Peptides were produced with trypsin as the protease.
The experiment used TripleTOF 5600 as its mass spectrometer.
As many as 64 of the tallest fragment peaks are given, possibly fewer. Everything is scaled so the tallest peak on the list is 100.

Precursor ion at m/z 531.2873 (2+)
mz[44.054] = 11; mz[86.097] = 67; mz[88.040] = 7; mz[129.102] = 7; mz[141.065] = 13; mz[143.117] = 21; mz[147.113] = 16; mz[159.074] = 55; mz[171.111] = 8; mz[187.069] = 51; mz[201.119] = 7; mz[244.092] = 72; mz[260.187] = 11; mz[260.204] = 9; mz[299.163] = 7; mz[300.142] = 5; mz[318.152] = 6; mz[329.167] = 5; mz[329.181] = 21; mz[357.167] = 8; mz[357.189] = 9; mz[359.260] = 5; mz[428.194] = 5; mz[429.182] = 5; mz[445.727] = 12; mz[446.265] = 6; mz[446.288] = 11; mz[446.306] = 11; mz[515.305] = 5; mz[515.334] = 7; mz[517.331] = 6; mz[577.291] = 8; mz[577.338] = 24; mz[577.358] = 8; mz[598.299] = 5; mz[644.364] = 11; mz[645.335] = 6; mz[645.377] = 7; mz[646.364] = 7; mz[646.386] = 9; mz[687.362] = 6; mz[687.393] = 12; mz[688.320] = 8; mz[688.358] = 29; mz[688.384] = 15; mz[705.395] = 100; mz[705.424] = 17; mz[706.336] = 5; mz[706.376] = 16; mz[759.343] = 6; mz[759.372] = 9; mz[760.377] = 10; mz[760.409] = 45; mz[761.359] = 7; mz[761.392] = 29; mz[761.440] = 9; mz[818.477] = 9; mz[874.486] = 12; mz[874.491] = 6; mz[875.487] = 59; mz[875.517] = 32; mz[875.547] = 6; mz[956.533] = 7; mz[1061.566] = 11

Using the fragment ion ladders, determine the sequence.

Precursor record: m/z 531.2873 | charge 2+ | neutral mass 1060.560 Da.

y series from the C-terminal end, starting value H2O + H+ (19.018):
y1 147.113: +128.095 = K
y2 260.204: +113.091 = L/I
y3 359.260: +99.056 = V
y4 446.306: +87.046 = S
y5 577.338: +131.032 = M
y6 705.395: +128.057 = Q
y7 818.477: +113.082 = L/I
y8 875.487: +57.010 = G
Gap between the last y ion and the whole peptide (MH+): 186.08 = possibly W, or A + D, or E + G (order not shown)

With a proton (1.007) as the starting point, the b ladder from the N-terminus reads:
b? 187.069: +186.062 = possibly W, or A + D, or E + G (order not shown)
b? 244.092: +57.023 = G
b? 357.167: +113.075 = L/I

Putting the steps together: <186.062>GLQMSVLK. This is not a full sequence. Each L may be isoleucine.

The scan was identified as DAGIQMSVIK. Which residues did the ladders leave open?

The gap of 186.062 is DA, calculated 186.064.
Calculated mass 1060.559 Da; observed 1060.560 Da.

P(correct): 95%
Other candidates: DAGIQM(+15.99)AVIK (5%)
Peak assignments, taking the likeliest candidate:
705.395 → y6
244.092 → b3
86.097 → L/I immonium
875.487 → y8
159.074 → a2
187.069 → b2
688.358 → y6-NH3
577.338 → y5
143.117 → internal GI-CO
329.181 → a4
147.113 → y1
687.393 → y6-H2O
446.306 → y4
1061.566 → parent
818.477 → y7
260.204 → y2
357.167 → b4
171.111 → internal GI
129.102 → y1-H2O
88.040 → a1
318.152 → internal MSV
300.142 → internal MSV-H2O
359.260 → y3